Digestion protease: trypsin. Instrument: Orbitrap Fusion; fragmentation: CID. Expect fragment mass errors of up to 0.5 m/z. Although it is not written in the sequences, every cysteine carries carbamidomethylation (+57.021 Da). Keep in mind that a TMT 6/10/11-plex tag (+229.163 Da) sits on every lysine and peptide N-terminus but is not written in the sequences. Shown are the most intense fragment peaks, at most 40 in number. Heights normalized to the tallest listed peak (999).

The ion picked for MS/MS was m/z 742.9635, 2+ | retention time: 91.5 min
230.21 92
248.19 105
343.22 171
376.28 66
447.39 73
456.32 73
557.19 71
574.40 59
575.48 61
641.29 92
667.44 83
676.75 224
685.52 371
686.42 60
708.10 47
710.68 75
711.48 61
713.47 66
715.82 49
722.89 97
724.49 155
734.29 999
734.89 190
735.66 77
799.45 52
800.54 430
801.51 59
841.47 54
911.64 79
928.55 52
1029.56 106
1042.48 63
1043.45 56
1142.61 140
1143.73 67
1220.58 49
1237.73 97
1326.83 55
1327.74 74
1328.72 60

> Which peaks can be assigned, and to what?
b1 = 343.22, y1 = 376.28, y2 = 447.39, b2 = 456.32, y3 = 575.48, b4-H2O = 667.44, b4 = 685.52, prec-H2O^2 = 734.29, prec-NH3^2 = 734.89, y5 = 800.54, y5+i = 801.51, y6-NH3 = 911.64, y6 = 928.55, y7 = 1029.56, y8 = 1142.61, y8+i = 1143.73

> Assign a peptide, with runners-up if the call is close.
LLTQPQQAK (confidence 99%)

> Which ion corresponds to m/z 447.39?
mz=447.39; ion=y2; description=the last 2 residues (AK), charge 1+

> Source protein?
Ankyrin repeat and BTB/POZ domain-containing protein 2 (ABTB2, Q8N961), residues 669 to 677.